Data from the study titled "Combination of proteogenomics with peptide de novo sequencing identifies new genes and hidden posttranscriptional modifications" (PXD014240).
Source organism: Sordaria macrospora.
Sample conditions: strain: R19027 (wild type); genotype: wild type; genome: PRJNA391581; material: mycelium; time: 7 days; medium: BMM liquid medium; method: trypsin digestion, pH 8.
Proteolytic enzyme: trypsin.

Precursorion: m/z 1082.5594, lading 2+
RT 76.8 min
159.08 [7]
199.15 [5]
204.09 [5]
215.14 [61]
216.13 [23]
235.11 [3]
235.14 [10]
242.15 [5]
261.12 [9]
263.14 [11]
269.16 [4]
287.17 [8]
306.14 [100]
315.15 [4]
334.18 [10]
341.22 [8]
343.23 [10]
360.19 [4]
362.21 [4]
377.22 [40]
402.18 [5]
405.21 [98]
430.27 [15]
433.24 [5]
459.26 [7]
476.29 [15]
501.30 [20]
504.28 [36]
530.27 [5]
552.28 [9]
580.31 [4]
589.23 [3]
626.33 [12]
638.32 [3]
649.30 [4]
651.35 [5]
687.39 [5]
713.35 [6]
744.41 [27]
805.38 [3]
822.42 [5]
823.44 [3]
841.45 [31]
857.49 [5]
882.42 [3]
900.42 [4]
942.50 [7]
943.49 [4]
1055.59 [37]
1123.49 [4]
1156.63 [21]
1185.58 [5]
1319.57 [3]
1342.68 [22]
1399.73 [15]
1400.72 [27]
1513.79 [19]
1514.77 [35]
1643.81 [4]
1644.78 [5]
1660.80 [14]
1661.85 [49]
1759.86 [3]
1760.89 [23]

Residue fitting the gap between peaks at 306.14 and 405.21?
A residue mass of 99.07, that of valine (V), matches the observed gap of 99.07.

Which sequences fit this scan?
- AAYVVFNGGETPTLGWASKPV	very high, 99%

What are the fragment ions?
{"internal VV": 199.15, "y(2)": 215.14, "internal SK": 216.13, "internal YV-CO": 235.14, "internal YV": 263.14, "internal ASK": 287.17, "b(3)": 306.14, "internal GWA": 315.15, "internal AYV": 334.18, "y(3)": 343.23, "internal YVV": 362.21, "a(4)": 377.22, "internal GWAS": 402.18, "b(4)": 405.21, "y(4)": 430.27, "internal AYVV": 433.24, "a(5)": 476.29, "y(5)": 501.30, "b(5)": 504.28, "internal PTLGWA": 626.33, "b(6)": 651.35, "y(6)": 687.39, "y(7)": 744.41, "b(8)-NH3": 805.38, "b(8)": 822.42, "y(8)": 857.49, "y(10)": 1055.59, "y(11)": 1156.63, "y(13)": 1342.68, "y(14)": 1399.73, "y(15)": 1513.79, "y(16)-NH3": 1643.81}

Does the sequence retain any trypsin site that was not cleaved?
There are none.

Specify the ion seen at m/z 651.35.
That's b(6) at m/z 651.35, in other words the first 6 residues (AAYVVF), charge 1+.

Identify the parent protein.
Putative aspartyl protease (etp, Q870M3), residues 429 to 449.